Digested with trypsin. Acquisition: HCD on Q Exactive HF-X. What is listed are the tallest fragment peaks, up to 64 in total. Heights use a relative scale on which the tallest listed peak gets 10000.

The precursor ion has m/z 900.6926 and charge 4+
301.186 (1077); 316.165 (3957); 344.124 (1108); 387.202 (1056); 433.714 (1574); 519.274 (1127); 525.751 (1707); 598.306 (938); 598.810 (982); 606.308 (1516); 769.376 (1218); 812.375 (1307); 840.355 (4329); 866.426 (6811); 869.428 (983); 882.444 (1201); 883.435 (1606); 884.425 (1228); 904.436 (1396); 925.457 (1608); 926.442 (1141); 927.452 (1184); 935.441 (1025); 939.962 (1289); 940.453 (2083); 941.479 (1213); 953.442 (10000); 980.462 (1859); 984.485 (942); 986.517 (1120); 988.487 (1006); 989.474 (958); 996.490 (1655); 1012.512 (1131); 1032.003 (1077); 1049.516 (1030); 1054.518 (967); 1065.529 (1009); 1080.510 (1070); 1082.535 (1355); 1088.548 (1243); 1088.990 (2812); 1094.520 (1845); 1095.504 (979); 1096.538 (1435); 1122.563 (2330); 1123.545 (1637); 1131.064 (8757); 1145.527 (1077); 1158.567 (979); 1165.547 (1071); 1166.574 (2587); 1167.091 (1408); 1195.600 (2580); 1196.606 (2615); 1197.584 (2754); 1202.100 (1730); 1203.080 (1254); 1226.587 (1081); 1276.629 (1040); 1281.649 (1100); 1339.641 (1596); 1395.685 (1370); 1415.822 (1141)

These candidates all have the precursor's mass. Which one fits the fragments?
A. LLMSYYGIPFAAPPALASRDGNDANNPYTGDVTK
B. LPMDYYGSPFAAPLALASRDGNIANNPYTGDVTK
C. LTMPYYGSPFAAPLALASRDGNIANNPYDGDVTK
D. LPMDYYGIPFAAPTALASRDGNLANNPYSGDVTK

Option: D; peptide: LPMDYYGIPFAAPTALASRDGNLANNPYSGDVTK.

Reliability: almost certain, 99%
Peaks accounted for:
  316.165 int. PFA
  387.202 int. PFAA
  433.714 y8(2+)
  519.274 y5
  606.308 y6
  769.376 y7
  840.355 b7
  866.426 y8
  904.436 y17(2+)
  935.441 b8-18
  939.962 y18(2+)
  953.442 b8
  980.462 y9
  996.490 y19(2+)
  1032.003 y20(2+)
  1082.535 y21(2+)
  1094.520 y10
  1122.563 y22-17(2+)
  1131.064 y22(2+)
  1165.547 y11
  1166.574 y23(2+)
  1197.584 b10
  1202.100 y24(2+)
  1339.641 b12